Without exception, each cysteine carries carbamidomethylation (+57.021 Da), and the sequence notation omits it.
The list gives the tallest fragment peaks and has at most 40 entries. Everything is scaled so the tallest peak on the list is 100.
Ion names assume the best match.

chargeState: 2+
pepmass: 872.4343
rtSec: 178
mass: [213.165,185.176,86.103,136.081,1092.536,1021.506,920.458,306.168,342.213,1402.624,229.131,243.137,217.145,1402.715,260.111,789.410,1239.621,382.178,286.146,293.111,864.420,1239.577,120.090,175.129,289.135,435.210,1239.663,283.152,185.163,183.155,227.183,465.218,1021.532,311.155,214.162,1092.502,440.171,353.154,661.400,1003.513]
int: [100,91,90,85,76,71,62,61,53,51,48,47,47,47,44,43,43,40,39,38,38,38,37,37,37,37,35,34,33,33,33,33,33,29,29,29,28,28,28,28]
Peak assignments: 306.17: y_2 | 435.21: y_3 | 661.40: y_5 | 789.41: y_6 | 920.46: y_7 | 1021.51: y_8 | 1092.54: y_9 | 1239.62: y_10 | 1402.72: y_11 | 213.17: b_2 | 342.21: b_3 | 289.14: y_2-NH3 | 1003.51: y_8-H2O | 185.16: a_2 | 382.18: internal YFA
Putative peptide: IVEYFATMQLLEMR - high
Modifications: none | Elemental formula: C79H126N18O22S2 | Calculated mass: 1742.8735 Da | Precursor error: -11.2 ppm | Explained intensity: 41% | Cleavages seen: 10 of 13 | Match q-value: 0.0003 | Order taken from the database: I1-V2, M13-R14

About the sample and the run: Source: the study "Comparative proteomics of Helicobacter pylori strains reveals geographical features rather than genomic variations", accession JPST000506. The sample: organism: Helicobacter pylori. Protease used: trypsin.